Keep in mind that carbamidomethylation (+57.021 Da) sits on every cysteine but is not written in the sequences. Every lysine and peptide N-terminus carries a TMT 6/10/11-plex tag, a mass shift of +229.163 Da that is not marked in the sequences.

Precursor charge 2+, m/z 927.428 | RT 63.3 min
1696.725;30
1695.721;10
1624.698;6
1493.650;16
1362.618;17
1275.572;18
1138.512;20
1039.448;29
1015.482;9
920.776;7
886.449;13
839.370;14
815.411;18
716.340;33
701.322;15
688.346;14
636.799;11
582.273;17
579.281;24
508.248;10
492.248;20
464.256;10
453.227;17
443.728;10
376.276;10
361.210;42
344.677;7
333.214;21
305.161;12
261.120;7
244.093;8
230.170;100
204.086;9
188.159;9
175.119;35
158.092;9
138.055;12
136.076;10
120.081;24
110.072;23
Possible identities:
1) MMSHVAEQEEMFR (prob. 99%)
Chemical formula: C75[13C]4H125N20[15N]O24S3
Calculated mass: 1852.8473 Da
Matched intensity: 83%
Backbone bonds with an ion: 10 of 12
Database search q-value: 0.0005
From protein: Inter-alpha-trypsin inhibitor heavy chain H4 (ITIH4, Q3T052)
Location: 523-535
Precursor neutral mass: 1852.841 Da
Cleavage: one end was not made by the enzyme
Fragment annotation:
110.07	immonium H
120.08	immonium F
158.09	y1-NH3
175.12	y1
230.17	cleaved tag
305.16	y2-NH3
333.21	a1
361.21	b1
443.73	b6(2+)
453.23	y3
464.26	a2
492.25	b2
508.25	b7(2+)
579.28	b3
582.27	y4
636.80	b9(2+)
688.35	a4
701.32	b10(2+)
716.34	b4
815.41	b5
839.37	y6
886.45	b6
1015.48	b7
1039.45	y8
1138.51	y9
1275.57	y10
1362.62	y11
1493.65	y12

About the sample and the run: The sample comes from Bos taurus. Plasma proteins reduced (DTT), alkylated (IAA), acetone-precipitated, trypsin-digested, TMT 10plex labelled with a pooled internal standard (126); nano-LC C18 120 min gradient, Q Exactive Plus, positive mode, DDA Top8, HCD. Experimental condition: strain: Holstein; material: blood plasma. Proteins were digested with trypsin. The data come from Q Exactive Plus.